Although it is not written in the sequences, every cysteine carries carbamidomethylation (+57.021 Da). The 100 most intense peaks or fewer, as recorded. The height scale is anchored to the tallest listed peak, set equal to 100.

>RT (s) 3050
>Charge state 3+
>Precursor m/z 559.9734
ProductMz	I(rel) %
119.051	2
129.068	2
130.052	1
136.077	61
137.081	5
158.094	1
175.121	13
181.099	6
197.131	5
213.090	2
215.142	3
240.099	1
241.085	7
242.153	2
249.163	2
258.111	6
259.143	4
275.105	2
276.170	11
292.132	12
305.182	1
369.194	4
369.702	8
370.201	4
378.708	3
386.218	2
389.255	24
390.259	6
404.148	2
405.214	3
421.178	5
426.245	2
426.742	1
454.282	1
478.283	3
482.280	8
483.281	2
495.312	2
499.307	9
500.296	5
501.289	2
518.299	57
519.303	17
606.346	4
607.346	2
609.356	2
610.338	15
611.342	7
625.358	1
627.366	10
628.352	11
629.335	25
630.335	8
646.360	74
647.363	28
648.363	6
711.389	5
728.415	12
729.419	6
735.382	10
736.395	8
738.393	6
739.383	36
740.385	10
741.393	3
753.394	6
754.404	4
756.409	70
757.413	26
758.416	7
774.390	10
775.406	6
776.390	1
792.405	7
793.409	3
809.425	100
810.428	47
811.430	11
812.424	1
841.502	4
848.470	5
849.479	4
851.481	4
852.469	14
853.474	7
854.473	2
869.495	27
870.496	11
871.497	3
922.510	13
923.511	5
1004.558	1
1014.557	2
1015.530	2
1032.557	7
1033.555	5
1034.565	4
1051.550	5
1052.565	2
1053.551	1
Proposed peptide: (ac)-KSKLQEIYQELTR (prob. 0.85) / another sequence or form (prob. 0.15)
Modifications: acetylation on the N-terminus
Precursor error: -6.8 ppm
Share of listed intensity explained: 56%
Backbone bonds with an ion: 8 of 12
Neutral mass: 1676.898 Da
Stretches of unproven order: K1-Q5
Fragment assignments: 175.121 y1, 276.170 y2, 389.255 y3, 518.299 y4, 646.360 y5, 809.425 y6, 405.214 y6²⁺, 922.510 y7, 1051.550 y8, 158.094 y1-NH3, 259.143 y2-NH3, 628.352 y5-H2O, 629.335 y5-NH3, 792.405 y6-NH3, 197.131 int LT-H2O, 215.142 int LT, 240.099 int QE-H2O, 242.153 int LQ, 258.111 int QE, 292.132 int YQ, 421.178 int YQE, 136.077 Imm-Y, 137.081 Imm-Y isotope, 390.259 y3 isotope, 519.303 y4 isotope, 630.335 y5-NH3 isotope, 647.363 y5 isotope, 648.363 y5 2nd isotope, 793.409 y6-NH3 isotope, 810.428 y6 isotope, 811.430 y6 2nd isotope, 923.511 y7 isotope

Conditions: Species: Homo sapiens. Precursors were fragmented using HCD.